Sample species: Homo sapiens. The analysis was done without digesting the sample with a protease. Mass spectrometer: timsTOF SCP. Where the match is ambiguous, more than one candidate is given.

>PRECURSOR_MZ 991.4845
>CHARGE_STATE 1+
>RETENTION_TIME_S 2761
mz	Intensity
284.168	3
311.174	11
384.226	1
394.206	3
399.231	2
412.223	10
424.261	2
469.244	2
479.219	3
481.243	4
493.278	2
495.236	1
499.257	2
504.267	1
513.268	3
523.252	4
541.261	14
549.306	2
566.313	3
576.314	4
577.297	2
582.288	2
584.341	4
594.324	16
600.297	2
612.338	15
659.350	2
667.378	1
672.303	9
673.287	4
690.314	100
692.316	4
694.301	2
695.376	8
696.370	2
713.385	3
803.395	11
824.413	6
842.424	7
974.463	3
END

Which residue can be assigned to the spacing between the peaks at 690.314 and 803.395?
Gap: 113.081 | Match: leucine or isoleucine (L/I) | Residue mass: 113.084

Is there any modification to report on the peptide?
No, nothing to report.

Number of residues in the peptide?
9 residues.

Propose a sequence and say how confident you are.
TSIPNVTEM
Confidence: 99%
Competing matches: none in contention

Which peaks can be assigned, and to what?
y4 = 479.219; y6 = 690.314; y7 = 803.395; b5 = 513.268; b6 = 612.338; b7 = 713.385; b8 = 842.424; y6-H2O = 672.303; y6-NH3 = 673.287; b6-H2O = 594.324; b7-H2O = 695.376; b8-H2O = 824.413; a6 = 584.341; p-NH3 = 974.463; int PNV = 311.174; int SIPN = 412.223; int IPNV = 424.261; int PNVTE = 541.261; b7-H2O isotope = 696.370

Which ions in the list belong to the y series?
y4, y6 and y7.

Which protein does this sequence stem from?
Integrin alpha-2 (ITGA2, P17301), residues 101 to 109.

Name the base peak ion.
m/z 690.314 corresponds to y6, i.e. the last 6 residues (PNVTEM), charge 1+.

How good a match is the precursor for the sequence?
The deviation from the calculated m/z of 991.4765 is +8.1 ppm.